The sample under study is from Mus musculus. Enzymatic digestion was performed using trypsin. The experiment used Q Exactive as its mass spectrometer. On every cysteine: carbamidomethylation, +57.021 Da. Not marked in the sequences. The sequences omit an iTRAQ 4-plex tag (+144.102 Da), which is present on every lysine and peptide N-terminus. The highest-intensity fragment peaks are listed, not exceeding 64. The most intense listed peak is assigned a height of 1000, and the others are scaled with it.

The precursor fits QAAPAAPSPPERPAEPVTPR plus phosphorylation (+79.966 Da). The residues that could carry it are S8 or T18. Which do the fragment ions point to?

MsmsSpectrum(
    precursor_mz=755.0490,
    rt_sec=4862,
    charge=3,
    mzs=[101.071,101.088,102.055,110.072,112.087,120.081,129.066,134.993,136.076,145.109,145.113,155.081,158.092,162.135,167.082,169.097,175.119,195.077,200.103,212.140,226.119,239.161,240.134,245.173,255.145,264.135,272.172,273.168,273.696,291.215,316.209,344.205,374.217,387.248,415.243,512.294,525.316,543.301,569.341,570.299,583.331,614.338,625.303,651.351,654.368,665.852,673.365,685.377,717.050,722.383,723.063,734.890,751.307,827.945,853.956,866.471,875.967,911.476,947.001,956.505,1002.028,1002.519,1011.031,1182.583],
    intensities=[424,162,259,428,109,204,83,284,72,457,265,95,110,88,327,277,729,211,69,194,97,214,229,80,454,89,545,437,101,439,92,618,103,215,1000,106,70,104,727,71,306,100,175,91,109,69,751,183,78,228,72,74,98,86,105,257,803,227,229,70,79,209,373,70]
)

The position is S8, as in QAAPAAPS(ph)PPERPAEPVTPR. Judged by y5 at 569.341, y12++ at 673.365 and y8 at 866.471, the fit is to S8 and not to T18.

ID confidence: 99%
Identified fragments: Imm-Q at 101.071 | Imm-E at 102.055 | Imm-R-NH3 at 112.087 | tag ion at 145.109 | y1-NH3 at 158.092 | int(AP) at 169.097 | y1 at 175.119 | int(AAP) at 240.134 | a1 at 245.173 | y2-NH3 at 255.145 | y2 at 272.172 | b1 at 273.168 | a2 at 316.209 | b2 at 344.205 | a3 at 387.248 | b3 at 415.243 | b4 at 512.294 | y5 at 569.341 | b5 at 583.331 | b6 at 654.368 | y12++ at 673.365 | y8 at 866.471 | y17-H3PO4++ at 875.967 | y18-H3PO4++ at 911.476 | y19-H3PO4++ at 947.001